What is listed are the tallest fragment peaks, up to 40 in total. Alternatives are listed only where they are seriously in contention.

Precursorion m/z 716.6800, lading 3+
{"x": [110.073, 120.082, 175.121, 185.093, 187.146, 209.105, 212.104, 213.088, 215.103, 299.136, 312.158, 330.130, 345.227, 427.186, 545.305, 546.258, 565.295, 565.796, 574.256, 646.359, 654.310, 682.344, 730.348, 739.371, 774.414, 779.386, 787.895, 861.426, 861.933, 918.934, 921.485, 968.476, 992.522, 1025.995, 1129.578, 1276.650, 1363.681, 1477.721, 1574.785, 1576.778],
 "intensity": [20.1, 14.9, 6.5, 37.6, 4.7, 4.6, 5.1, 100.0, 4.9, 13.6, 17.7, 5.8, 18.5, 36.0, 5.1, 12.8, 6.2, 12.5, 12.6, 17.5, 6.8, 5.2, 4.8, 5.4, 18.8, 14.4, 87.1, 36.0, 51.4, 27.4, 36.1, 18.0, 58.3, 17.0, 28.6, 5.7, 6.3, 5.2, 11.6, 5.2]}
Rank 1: PDVDFPNSFHAFQTAEGIR, probability 99%
Modified residues: none; Elemental formula: C97H138N26O30; Error: +5.1 ppm; Intensity explained: 96%; Backbone bonds with an ion: 16 of 18; Order taken from the database: A15-E16, G17-I18
Assignments: y1+ at 175.121, y3+ at 345.227, y5+ at 545.305, y6+ at 646.359, y7+ at 774.414, y8+ at 921.485, y9+ at 992.522, y10+ at 1129.578, y10++ at 565.295, y11+ at 1276.650, y12+ at 1363.681, y12++ at 682.344, y13+ at 1477.721, y13++ at 739.371, y14+ at 1574.785, y14++ at 787.895, y15++ at 861.426, y16++ at 918.934, y17++ at 968.476, y18++ at 1025.995, b2+ at 213.088, b3+ at 312.158, b4+ at 427.186, b5+ at 574.256, y14-NH3++ at 779.386, a2+ at 185.093, a5+ at 546.258, internal HA at 209.105, internal PN at 212.104, internal DV at 215.103, internal PNS at 299.136, internal DVD at 330.130, imm. H at 110.073, imm. F at 120.082, y15++ isotope at 861.933

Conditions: Sample: Homo sapiens. Acquired with HCD fragmentation.